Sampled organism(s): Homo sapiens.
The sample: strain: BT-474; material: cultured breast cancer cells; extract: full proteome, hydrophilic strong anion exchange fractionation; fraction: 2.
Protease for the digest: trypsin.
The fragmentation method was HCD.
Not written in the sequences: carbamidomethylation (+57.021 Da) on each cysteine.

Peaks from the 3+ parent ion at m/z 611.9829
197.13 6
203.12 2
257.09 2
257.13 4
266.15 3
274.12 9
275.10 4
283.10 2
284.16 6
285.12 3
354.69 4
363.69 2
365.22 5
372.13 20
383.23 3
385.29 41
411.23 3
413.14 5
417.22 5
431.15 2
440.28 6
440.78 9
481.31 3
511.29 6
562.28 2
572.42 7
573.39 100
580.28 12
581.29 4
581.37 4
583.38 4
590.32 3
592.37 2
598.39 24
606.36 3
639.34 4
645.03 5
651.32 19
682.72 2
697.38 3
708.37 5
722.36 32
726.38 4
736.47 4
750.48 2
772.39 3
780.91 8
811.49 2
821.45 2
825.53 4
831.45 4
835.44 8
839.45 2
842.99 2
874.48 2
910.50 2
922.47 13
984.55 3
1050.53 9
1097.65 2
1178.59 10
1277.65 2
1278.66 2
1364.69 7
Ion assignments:
mz,ion
417.22,y3 +NQR
580.28,y4 +Y
651.32,y5 +A
722.36,y6 +A
835.44,y7 +L
922.47,y8 +S
1050.53,y9 +Q
1178.59,y10 +Q
1277.65,y11 +V
1364.69,y12 +S
780.91,y14++ +PV
274.12,b2 +(carb)-MV
562.28,y4-H2O
772.39,y14-NH3++
266.15,internal PVS-H2O
284.16,internal PVS
383.23,internal VPVS
511.29,internal PVSVQ
639.34,internal PVSVQQ
1278.66,y11 isotope
Best candidate: (carb)-MVPVSVQQSLAAYNQR (99%)
Modifications: carbamylation on the N-terminus
Theoretical neutral mass: 1832.9203 Da
Intensity explained: 34%
Cleavages seen: 11 of 15
Source protein: Programmed cell death 6-interacting protein (PDCD6IP, Q8WUM4)
Protein's organism: Homo sapiens
Order taken from the database: M1-V2, P3-V4, N14-R16